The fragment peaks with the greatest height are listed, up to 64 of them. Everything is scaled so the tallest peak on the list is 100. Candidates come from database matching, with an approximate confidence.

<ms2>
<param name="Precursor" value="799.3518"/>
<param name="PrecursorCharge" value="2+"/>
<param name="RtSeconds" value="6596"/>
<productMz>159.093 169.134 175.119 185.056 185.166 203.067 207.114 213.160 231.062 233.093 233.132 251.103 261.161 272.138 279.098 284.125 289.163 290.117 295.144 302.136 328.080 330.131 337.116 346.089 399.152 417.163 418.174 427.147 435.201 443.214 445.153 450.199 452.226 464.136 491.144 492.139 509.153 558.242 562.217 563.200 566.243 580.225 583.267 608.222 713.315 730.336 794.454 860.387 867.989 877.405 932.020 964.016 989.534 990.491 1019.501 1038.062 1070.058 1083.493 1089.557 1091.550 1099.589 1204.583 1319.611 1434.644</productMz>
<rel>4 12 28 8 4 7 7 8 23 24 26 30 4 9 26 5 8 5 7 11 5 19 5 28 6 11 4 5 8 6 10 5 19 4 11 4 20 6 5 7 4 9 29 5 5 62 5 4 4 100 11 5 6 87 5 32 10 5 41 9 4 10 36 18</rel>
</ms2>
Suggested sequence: YDN[+0.9840]DVLFFMYNR
Probability correct: 99%
Modifications: deamidation on N3
Chemical formula: C74H100N16O22S
Monoisotopic mass: 1596.6919 Da
Explained intensity: 70%
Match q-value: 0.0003
Precursor neutral mass: 1596.689 Da
Residues the ladder does not order: none
Fragment annotation: y1 175.119, y2 289.163, y3 452.226, y4 583.267, y5 730.336, y6 877.405, y7 990.491, y8 1089.557, y9 1204.583, y10 1319.611, y11 1434.644, b2 279.098, b4 509.153, b5 608.222, y2-NH3 272.138, y3-NH3 435.201, y4-NH3 566.243, y5-NH3 713.315, b4-H2O 491.144, a2 251.103, a5 580.225, int VL-CO 185.166, int DN[+0.9840]-CO 203.067, int VL 213.160, int DN[+0.9840] 231.062, int LF 261.161, int FF 295.144, int N[+0.9840]DV 330.131, int DN[+0.9840]D 346.089, int N[+0.9840]DVL 443.214

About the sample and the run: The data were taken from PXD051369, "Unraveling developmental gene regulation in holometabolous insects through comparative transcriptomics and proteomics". Sample organism: Bombyx mori. The protein sample was treated with trypsin for digestion. Fragment spectra were generated by HCD and measured on Orbitrap Exploris 480.